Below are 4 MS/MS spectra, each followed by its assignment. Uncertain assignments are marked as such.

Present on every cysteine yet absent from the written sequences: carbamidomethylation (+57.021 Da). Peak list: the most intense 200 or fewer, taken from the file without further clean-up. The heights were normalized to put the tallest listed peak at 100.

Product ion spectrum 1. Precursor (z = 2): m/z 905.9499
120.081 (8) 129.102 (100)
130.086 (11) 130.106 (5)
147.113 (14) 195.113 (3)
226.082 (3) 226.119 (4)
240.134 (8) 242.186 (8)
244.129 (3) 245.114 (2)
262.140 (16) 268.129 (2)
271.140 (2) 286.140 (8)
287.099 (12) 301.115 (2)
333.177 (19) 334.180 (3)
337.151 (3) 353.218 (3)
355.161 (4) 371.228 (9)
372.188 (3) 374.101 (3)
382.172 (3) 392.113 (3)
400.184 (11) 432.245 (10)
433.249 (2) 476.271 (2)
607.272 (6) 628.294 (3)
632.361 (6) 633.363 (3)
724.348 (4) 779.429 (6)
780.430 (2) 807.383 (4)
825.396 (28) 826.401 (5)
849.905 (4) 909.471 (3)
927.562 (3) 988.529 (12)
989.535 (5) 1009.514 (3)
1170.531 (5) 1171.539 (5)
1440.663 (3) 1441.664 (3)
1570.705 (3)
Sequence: none found

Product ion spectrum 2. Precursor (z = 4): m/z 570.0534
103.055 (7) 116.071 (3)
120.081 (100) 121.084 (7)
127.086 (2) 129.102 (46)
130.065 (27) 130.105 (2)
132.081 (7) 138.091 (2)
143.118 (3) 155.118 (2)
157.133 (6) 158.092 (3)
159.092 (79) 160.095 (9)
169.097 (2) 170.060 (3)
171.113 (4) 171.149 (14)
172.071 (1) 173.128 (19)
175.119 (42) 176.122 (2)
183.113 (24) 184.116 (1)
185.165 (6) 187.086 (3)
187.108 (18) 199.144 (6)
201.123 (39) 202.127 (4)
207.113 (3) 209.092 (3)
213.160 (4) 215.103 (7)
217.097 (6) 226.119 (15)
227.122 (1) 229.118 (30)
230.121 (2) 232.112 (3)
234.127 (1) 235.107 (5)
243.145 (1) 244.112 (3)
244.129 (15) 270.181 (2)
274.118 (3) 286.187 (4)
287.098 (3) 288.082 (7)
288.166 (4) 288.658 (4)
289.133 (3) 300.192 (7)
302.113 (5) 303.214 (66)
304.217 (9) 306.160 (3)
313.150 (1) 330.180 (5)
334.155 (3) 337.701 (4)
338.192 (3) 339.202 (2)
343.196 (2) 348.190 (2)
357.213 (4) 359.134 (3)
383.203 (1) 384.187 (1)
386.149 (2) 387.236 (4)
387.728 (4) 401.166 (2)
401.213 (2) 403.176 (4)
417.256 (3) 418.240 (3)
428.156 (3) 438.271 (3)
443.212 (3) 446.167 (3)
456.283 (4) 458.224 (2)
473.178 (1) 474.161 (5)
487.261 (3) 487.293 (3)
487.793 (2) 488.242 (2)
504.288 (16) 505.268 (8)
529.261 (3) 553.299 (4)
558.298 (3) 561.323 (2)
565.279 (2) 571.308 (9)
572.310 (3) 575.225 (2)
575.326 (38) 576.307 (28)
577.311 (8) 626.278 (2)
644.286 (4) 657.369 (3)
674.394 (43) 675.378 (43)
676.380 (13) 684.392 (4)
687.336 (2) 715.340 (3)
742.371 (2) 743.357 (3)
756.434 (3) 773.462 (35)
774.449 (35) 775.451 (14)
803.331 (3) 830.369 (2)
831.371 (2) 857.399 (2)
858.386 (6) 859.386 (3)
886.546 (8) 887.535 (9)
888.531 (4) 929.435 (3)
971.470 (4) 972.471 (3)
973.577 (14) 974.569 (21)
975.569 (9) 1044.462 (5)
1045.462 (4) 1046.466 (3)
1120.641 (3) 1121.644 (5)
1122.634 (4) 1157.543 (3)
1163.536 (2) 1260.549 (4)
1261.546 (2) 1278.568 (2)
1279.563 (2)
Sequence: none found

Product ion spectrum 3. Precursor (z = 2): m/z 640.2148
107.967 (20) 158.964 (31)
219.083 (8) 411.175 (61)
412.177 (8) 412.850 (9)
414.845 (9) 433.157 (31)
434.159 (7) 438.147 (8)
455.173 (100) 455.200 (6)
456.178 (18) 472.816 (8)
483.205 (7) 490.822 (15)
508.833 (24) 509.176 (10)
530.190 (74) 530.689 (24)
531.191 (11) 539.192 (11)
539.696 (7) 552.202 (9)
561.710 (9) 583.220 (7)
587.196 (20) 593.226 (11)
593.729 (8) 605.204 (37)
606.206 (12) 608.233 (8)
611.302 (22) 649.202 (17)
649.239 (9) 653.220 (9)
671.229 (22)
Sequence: not identified

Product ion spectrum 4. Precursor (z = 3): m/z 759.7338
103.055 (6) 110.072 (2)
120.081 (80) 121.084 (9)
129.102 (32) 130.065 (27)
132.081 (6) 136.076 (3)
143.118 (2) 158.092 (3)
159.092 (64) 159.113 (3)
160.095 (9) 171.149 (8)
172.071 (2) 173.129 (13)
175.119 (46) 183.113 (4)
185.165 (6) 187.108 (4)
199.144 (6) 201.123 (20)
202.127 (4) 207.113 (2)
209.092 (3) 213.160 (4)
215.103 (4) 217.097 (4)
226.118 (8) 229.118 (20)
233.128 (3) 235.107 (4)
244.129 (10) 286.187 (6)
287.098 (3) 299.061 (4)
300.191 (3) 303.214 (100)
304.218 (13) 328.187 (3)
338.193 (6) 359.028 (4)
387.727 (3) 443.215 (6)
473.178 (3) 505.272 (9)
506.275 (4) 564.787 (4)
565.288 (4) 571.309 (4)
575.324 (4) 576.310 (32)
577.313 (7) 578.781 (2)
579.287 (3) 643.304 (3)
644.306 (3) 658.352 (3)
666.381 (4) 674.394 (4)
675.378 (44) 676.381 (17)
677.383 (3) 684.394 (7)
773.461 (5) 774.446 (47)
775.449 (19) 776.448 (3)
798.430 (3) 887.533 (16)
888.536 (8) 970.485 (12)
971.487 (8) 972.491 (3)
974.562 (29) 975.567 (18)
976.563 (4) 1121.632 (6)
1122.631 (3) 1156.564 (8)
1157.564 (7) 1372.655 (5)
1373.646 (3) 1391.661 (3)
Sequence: EQVRLDQETGFSITELQRK 85%
Theoretical neutral mass: 2276.1761 Da
Precursor error: +1.5 ppm
Labelled peaks:
120.081 immonium F
121.084 immonium F M+1
129.102 y1-H2O
286.187 y2-NH3
303.214 y2
304.218 y2 M+1
387.727 y6++
578.781 b10++
579.287 b10++ M+1
774.446 y6
775.449 y6 M+1
776.448 y6 M+2
887.533 y7
888.536 y7 M+1
974.562 y8
975.567 y8 M+1
976.563 y8 M+2
1121.632 y9
1122.631 y9 M+1
1156.564 b10
1157.564 b10 M+1
1372.655 b12-H2O
1373.646 b12-H2O M+1

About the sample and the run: Organism(s): Rattus norvegicus. The sample was digested using trypsin.